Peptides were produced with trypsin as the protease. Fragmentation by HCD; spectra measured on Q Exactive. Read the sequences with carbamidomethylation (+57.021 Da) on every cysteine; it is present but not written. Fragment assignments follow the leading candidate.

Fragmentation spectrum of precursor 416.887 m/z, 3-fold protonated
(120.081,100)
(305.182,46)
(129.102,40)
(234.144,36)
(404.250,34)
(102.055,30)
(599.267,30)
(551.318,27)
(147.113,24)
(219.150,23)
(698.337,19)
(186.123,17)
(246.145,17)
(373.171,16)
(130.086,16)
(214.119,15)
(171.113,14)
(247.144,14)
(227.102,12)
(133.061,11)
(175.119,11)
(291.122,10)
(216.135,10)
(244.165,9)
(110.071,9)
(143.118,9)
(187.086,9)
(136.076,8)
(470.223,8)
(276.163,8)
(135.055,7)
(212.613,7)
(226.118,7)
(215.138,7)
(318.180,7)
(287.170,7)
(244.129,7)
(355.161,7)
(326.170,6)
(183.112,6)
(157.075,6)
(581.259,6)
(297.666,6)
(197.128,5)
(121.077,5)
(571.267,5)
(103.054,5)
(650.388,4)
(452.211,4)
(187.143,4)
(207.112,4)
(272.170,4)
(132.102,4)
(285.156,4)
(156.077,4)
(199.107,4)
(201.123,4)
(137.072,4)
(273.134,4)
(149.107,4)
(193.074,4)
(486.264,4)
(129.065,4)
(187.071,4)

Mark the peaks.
{"imm. F": 120.081, "y3": 305.182, "y1-H2O": 129.102, "y2": 234.144, "y4": 404.250, "imm. E": 102.055, "b5": 599.267, "y5": 551.318, "y1": 147.113, "int VF-CO": 219.150, "b6": 698.337, "b3": 373.171, "y1-NH3": 130.086, "int VA": 171.113, "int VF": 247.144, "b2-NH3": 227.102, "a2": 216.135, "int VA-CO": 143.118, "b4": 470.223, "y5^2": 276.163, "b2-H2O": 226.118, "int FVA": 318.180, "y3-H2O": 287.170, "b2": 244.129, "b3-H2O": 355.161, "int PEV": 326.170, "b5-H2O": 581.259, "y6": 650.388, "b4-H2O": 452.211}

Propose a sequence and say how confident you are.
KDEPEVFVASK
Conf.: 99%

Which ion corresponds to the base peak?
m/z 120.081 = imm. F; the immonium ion of phenylalanine.

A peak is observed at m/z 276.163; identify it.
The peak at m/z 276.163 is assigned to y5^2, which represents the last 5 residues (FVASK), charge 2+.

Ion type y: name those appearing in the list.
y1, y2, y3, y4, y5 and y6.

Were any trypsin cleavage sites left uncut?
1 found, after K1.